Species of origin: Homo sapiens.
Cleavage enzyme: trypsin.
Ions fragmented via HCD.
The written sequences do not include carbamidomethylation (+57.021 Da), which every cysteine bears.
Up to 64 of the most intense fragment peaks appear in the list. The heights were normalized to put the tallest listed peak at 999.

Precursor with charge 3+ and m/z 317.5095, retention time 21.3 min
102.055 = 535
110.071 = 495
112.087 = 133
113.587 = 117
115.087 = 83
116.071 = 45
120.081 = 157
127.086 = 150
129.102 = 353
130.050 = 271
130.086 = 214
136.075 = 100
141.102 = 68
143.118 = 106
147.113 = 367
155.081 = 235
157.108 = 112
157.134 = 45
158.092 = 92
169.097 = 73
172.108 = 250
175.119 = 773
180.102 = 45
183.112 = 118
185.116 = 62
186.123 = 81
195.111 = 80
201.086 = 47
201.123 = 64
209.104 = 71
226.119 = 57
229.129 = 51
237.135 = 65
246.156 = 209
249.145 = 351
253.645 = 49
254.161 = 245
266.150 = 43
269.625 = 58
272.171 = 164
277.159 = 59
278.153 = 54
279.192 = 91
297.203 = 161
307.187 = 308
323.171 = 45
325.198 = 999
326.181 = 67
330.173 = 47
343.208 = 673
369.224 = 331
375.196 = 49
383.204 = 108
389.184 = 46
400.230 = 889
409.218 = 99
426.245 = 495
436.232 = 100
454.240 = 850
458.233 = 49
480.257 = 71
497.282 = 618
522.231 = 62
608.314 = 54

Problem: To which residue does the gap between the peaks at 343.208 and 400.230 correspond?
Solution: gap=57.022; residue=glycine (G); residue mass=57.021

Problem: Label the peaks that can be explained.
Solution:
* 175.119 = y(1)+
* 246.156 = y(2)+
* 343.208 = y(3)+
* 172.108 = y(3)++
* 400.230 = y(4)+
* 497.282 = y(5)+
* 249.145 = y(5)++
* 254.161 = b(2)+
* 325.198 = b(3)+
* 454.240 = b(4)+
* 608.314 = b(6)+
* 157.108 = y(1)-H2O+
* 158.092 = y(1)-NH3+
* 229.129 = y(2)-NH3+
* 326.181 = y(3)-NH3+
* 383.204 = y(4)-NH3+
* 480.257 = y(5)-NH3+
* 237.135 = b(2)-NH3+
* 307.187 = b(3)-H2O+
* 436.232 = b(4)-H2O+
* 297.203 = a(3)+
* 426.245 = a(4)+
* 127.086 = PG-CO internal
* 141.102 = PA-CO internal
* 155.081 = PG internal
* 169.097 = PA internal
* 201.086 = AE internal
* 226.119 = GPA internal
* 323.171 = PGPA internal
* 102.055 = immonium E
* 112.087 = immonium R-NH3

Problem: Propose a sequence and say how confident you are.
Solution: RPAEPGPAR
ID confidence: firm, 99%

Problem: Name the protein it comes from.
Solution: Prolyl 3-hydroxylase OGFOD1 (OGFOD1, Q8N543), residues 5 to 13.

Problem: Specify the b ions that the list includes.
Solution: b2, b3, b4 and b6.

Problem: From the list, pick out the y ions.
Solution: y1, y2, y3, y4 and y5.